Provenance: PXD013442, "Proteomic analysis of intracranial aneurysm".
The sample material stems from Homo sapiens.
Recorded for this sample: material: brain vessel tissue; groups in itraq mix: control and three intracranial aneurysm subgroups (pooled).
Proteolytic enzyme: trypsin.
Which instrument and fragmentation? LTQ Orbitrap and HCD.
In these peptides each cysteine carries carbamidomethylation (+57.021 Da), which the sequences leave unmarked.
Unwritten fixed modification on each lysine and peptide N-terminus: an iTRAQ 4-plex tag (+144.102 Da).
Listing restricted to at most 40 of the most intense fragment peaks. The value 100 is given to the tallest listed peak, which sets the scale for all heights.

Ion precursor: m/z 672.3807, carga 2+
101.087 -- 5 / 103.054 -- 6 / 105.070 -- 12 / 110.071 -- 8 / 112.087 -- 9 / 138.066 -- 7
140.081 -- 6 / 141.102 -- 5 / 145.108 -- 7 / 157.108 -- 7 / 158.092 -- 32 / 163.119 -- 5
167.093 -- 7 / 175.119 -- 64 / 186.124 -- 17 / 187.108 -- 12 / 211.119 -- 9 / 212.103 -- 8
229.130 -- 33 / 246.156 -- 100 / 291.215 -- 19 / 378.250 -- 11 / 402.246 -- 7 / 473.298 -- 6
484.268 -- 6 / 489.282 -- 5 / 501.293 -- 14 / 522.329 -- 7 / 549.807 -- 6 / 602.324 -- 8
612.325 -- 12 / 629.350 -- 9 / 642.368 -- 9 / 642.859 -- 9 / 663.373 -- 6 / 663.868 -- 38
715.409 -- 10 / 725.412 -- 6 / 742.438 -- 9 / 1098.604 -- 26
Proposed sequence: RAEQLLQDAR
Assignment confidence: very strong, 99%
Other contenders: none close
Modified residues: only the fixed ones
Formula: C53[13C]3H98N19[15N]O18
Share of listed intensity explained: 70%
Precursor neutral mass: 1342.747 Da
Fragment matches:
m/z 112.09: R-NH3 immonium
m/z 145.11: tag ion
m/z 157.11: y(1)-H2O
m/z 158.09: y(1)-NH3
m/z 175.12: y(1)
m/z 229.13: y(2)-NH3
m/z 246.16: y(2)
m/z 473.30: a(3)
m/z 484.27: b(3)-NH3
m/z 501.29: b(3)
m/z 549.81: b(8)^2+
m/z 602.32: y(5)
m/z 612.33: b(4)-NH3
m/z 629.35: b(4)
m/z 663.37: precursor-H2O^2+
m/z 663.87: precursor-NH3^2+
m/z 715.41: y(6)
m/z 725.41: b(5)-NH3
m/z 742.44: b(5)
m/z 1098.60: b(8)